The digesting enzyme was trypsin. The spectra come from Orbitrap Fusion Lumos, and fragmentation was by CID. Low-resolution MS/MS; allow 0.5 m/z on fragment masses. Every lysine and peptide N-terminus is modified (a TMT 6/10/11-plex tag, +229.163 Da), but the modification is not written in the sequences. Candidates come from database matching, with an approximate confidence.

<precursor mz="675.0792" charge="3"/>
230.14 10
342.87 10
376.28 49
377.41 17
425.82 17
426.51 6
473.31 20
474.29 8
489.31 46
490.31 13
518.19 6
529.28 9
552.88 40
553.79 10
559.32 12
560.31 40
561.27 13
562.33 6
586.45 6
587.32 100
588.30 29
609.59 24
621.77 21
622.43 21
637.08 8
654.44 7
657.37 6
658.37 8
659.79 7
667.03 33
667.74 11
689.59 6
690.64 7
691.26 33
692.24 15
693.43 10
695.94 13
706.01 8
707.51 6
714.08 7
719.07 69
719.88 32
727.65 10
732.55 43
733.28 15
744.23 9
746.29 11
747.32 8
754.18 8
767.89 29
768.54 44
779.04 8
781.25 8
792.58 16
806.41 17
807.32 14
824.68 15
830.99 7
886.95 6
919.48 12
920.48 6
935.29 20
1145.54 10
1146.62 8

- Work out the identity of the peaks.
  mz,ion
376.28,y1 +K
489.31,y2 +I
560.31,y3 +A
691.26,y4 +M
806.41,y5 +D
919.48,y6 +L
1145.54,y8 +PE
621.77,y9²⁺ +P
719.07,y11²⁺ +PP
587.32,b1 +K
342.87,b2²⁺ +P
552.88,b6²⁺
609.59,b7²⁺ +L
667.03,b8²⁺ +D
732.55,b9²⁺ +M
767.89,b10²⁺ +A
824.68,b11²⁺ +I
559.32,a1
377.41,y1 M+1
490.31,y2 M+1
561.27,y3 M+1
588.30,b1 M+1
692.24,y4 M+1
920.48,y6 M+1
1146.62,y8 M+1

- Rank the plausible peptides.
  KPPPPELDMAIK (secure, 99%)